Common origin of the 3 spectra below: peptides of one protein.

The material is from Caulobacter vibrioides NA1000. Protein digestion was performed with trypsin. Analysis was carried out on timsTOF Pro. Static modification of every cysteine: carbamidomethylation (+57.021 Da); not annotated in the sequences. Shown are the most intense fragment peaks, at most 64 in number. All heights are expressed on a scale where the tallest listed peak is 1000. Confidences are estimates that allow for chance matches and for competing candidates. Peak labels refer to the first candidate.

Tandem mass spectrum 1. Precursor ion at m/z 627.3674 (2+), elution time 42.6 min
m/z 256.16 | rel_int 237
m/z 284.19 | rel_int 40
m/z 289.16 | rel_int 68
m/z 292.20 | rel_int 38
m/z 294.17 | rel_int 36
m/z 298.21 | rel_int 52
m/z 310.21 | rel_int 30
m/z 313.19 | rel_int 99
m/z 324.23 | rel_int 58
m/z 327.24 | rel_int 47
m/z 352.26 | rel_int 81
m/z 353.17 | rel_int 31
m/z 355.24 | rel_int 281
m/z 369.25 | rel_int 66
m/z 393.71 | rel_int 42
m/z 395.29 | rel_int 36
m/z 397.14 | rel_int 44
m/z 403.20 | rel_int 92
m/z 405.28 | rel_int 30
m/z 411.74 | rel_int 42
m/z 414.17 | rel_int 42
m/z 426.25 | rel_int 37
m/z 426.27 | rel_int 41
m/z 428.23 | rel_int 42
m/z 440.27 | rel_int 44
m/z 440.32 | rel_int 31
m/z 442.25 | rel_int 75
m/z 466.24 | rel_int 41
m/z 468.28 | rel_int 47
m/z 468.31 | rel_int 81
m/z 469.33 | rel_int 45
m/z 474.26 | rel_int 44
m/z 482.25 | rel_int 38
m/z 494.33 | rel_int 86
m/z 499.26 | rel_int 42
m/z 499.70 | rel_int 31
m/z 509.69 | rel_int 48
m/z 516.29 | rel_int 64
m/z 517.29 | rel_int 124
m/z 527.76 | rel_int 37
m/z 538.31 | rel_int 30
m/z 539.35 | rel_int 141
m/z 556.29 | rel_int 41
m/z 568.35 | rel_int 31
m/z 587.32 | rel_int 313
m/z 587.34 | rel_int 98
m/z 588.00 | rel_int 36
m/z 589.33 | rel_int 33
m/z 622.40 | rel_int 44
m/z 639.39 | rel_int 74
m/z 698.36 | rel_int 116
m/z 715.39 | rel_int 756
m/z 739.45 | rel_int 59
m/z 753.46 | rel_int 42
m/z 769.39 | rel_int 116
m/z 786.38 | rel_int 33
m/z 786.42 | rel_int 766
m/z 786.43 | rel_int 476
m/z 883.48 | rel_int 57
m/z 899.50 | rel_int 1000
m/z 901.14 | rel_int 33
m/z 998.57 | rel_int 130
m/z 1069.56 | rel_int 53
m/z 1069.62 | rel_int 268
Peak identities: 289.16 -> y(3); 403.20 -> y(4); 516.29 -> y(5); 587.32 -> y(6); 715.39 -> y(7); 786.42 -> y(8); 393.71 -> y(8) 2+; 899.50 -> y(9); 998.57 -> y(10); 1069.62 -> y(11); 256.16 -> b(3); 355.24 -> b(4); 468.31 -> b(5); 539.35 -> b(6); 499.26 -> y(5)-NH3; 698.36 -> y(7)-NH3; 769.39 -> y(8)-NH3; 327.24 -> a(4); 284.19 -> internal LAV; 313.19 -> internal LAQ
Leading candidate: ALAVLAQALNGGR, probability 99%

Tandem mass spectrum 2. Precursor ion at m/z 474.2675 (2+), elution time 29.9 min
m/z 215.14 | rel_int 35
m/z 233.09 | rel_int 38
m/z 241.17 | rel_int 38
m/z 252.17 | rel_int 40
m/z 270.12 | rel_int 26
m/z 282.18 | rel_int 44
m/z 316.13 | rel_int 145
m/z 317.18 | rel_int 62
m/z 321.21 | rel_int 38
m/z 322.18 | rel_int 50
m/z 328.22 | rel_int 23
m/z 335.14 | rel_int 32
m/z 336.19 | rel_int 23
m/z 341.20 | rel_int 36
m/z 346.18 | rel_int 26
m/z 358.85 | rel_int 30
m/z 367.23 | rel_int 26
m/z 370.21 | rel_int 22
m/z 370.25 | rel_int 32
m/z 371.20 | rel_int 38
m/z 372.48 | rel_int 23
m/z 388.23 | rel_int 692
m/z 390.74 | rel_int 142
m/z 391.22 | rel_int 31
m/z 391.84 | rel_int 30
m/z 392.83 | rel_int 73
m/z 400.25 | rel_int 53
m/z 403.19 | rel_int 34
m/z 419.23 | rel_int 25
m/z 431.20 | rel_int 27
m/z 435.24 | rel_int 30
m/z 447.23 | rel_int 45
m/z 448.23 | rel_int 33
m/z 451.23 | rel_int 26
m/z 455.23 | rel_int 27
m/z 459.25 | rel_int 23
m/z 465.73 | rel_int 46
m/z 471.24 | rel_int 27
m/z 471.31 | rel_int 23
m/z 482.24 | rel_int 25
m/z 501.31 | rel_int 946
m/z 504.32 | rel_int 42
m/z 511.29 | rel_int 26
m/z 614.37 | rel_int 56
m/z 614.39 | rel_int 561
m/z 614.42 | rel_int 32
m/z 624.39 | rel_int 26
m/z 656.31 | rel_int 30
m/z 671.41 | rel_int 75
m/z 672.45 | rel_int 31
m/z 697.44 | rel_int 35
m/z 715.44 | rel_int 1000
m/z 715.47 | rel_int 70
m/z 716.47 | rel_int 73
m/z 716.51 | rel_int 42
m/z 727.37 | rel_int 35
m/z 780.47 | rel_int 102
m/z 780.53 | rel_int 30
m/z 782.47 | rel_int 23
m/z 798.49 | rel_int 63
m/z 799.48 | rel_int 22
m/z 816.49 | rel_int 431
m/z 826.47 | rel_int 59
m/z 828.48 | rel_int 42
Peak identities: 388.23 -> y(4); 501.31 -> y(5); 614.39 -> y(6); 715.44 -> y(7); 816.49 -> y(8); 447.23 -> b(4); 371.20 -> y(4)-NH3; 697.44 -> y(7)-H2O; 798.49 -> y(8)-H2O; 799.48 -> y(8)-NH3; 316.13 -> b(3)-H2O; 215.14 -> internal TL; 328.22 -> internal TLL
Leading candidate: MTTLLAAAR, probability 99%

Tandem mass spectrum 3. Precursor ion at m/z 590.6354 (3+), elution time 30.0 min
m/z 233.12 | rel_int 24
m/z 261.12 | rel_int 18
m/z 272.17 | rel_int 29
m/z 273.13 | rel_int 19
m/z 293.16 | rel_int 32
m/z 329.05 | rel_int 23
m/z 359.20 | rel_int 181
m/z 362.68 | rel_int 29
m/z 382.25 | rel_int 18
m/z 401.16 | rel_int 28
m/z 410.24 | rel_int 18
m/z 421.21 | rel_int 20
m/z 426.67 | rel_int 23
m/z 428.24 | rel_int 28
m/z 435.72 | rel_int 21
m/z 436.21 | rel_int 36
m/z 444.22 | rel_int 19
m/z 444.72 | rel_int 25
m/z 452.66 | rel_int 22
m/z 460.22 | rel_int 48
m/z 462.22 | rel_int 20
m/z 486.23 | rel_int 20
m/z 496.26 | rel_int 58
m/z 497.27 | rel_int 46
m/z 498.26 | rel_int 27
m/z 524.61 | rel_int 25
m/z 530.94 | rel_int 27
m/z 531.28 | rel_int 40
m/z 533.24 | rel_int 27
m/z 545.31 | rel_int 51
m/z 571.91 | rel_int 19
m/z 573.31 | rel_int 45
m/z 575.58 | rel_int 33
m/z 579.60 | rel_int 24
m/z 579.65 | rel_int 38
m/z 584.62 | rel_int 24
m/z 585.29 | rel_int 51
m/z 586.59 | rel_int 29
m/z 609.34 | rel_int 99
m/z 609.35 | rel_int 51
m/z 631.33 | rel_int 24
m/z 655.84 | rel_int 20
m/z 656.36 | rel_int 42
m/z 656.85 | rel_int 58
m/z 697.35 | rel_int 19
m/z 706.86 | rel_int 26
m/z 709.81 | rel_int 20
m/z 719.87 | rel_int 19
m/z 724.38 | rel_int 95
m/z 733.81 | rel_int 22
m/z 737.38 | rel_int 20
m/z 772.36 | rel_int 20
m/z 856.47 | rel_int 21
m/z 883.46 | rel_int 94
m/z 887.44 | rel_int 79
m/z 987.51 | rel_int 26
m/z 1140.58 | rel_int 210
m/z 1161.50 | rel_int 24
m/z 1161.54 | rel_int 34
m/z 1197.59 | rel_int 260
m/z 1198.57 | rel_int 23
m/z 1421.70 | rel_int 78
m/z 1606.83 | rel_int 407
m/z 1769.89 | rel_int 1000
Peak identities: 272.17 -> y(2); 359.20 -> y(3); 496.26 -> y(4); 609.35 -> y(5); 724.38 -> y(6); 362.68 -> y(6) 2+; 887.44 -> y(7); 444.22 -> y(7) 2+; 1140.58 -> y(10); 1197.59 -> y(11); 655.84 -> y(12) 2+; 719.87 -> y(13) 2+; 1606.83 -> y(15); 261.12 -> b(2); 460.22 -> b(4); 573.31 -> b(5); 883.46 -> b(9); 1161.54 -> b(11); 435.72 -> y(7)-NH3 2+; 1421.70 -> y(13)-NH3; 697.35 -> b(13)-H2O 2+; 233.12 -> a(2); 545.31 -> a(5); 584.62 -> parent-H2O 3+; 1769.89 -> parent
Leading candidate: YPAQIGPGVYDIHSPR, probability 99%

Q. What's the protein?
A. 5-methyltetrahydropteroyltriglutamate--homocysteine methyltransferase (metE, Q9AAW1).

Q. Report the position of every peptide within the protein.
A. ALAVLAQALNGGR (376-388), YPAQIGPGVYDIHSPR (706-721), MTTLLAAAR (728-736).

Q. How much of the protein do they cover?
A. 5% of the sequence (38 out of 777 residues).